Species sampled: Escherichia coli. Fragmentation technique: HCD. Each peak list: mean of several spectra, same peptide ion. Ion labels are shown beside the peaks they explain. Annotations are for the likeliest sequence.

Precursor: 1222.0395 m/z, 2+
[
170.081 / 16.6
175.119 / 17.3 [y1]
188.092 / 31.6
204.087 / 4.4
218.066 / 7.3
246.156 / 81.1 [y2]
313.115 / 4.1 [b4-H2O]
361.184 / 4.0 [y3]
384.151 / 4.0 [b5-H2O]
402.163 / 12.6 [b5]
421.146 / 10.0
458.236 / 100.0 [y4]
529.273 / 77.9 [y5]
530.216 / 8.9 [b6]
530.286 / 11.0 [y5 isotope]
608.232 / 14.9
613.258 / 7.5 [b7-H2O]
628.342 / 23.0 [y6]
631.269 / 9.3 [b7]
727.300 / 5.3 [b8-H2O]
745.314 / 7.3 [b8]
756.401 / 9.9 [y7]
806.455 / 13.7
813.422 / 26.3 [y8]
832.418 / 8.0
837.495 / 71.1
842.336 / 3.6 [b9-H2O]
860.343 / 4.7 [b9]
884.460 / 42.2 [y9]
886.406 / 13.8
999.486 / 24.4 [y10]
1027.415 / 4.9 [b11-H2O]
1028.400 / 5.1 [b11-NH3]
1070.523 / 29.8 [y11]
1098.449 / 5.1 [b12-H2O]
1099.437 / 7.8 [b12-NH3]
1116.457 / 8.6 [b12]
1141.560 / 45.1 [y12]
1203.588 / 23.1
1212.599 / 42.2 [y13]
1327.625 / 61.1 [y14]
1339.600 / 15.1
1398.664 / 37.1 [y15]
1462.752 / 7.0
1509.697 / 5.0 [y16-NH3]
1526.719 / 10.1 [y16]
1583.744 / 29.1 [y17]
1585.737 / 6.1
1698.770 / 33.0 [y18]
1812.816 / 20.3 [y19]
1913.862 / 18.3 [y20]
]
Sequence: ADSGAQTNN[Deamidated]GQAN[Deamidated]AAADAGQVAPDAR, confident
Intensity explained: 78% | Bond coverage: 21 of 25 | Taxon: Escherichia coli | Order not fixed by the main ion series: A1-A5